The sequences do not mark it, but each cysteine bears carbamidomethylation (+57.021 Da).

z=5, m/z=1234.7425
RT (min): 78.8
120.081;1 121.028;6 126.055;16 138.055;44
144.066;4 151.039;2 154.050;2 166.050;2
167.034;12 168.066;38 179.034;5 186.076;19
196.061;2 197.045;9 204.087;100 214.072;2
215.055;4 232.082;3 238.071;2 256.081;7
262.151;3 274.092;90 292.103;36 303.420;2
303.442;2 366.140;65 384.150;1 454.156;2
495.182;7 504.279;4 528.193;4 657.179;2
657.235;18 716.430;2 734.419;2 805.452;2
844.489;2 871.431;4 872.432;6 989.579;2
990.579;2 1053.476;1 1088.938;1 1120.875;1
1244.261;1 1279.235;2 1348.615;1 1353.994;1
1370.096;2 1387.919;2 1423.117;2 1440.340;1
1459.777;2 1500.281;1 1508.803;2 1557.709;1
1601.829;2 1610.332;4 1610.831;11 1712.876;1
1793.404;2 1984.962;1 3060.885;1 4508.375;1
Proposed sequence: VVHAVEVALATFNAESN[Glycan:HexNAc5Hex6NeuAc4]GSYLQLVEISR picked at isotope +1, strong
Mods: an N-glycan of composition HexNAc5Hex6NeuAc4 on N17; Elemental formula: C254H407N45O130; Calculated mass: 6167.6620 Da; Species: Bos taurus; Order not shown by the fragments: V1-V7, L9-A10, T11-L21, L23-V24, E25-I26, S27-R28
Interpreted peaks: 262.15: y(2); 504.28: y(4); 716.43: y(6); 844.49: y(7); 734.42: b(7); 805.45: b(8); 989.58: b(10); 138.06: HexNAc fragment; 144.07: HexNAc fragment; 168.07: HexNAc-2H2O; 186.08: HexNAc-H2O; 204.09: HexNAc; 274.09: NeuAc-H2O; 292.10: NeuAc; 366.14: HexHexNAc; 528.19: Hex2HexNAc; 657.24: HexHexNAcNeuAc; 1508.80: Y0++; 1610.33: Y1++; 120.08: imm F; 990.58: b(10) isotope; 1610.83: Y1++ isotope

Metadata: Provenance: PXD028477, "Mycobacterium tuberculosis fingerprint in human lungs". Species listed for the study: Homo sapiens and Mycobacterium tuberculosis H37Rv. The peptides result from digestion with trypsin. Instrument of acquisition: Q Exactive HF-X.